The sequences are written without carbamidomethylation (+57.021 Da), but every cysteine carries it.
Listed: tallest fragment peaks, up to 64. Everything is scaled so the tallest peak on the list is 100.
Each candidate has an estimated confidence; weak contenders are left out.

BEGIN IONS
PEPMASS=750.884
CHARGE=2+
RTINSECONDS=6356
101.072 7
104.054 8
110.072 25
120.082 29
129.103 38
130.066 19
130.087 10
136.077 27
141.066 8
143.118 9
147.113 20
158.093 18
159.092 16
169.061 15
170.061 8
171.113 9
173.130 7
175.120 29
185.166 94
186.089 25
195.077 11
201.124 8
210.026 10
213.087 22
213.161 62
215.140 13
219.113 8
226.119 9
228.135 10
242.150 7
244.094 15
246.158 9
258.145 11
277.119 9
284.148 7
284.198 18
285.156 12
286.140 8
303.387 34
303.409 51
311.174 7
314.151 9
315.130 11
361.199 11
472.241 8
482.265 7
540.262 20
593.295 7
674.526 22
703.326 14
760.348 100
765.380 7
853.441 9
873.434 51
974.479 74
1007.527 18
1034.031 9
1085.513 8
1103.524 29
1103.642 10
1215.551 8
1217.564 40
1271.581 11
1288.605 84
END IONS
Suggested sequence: LVANETLGYYMAR [99%]
Modified residues: none; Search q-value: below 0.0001; Organism: Drosophila melanogaster; Precursor neutral mass: 1499.753 Da; Residues whose order the peaks leave open: L1-V2, Y10-M11
Labelled peaks: imm(M) = 104.054, imm(Y) = 136.077, int. VA-28 = 143.118, y1-17 = 158.093, int. VA = 171.113, y1 = 175.120, a2 = 185.166, int. AN = 186.089, b2 = 213.161, int. TL = 215.140, int. NE = 244.094, y2 = 246.158, b3 = 284.198, int. VAN = 285.156, int. ANE = 315.130, y4 = 540.262, y5 = 703.326, y6 = 760.348, y7 = 873.434, y8 = 974.479, y9-18 = 1085.513, y9 = 1103.524, y10 = 1217.564, y11-17 = 1271.581, y11 = 1288.605

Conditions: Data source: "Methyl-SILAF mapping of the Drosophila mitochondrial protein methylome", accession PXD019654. Sample: Drosophila melanogaster. Digestion protease: trypsin. The experiment used HCD for fragmentation.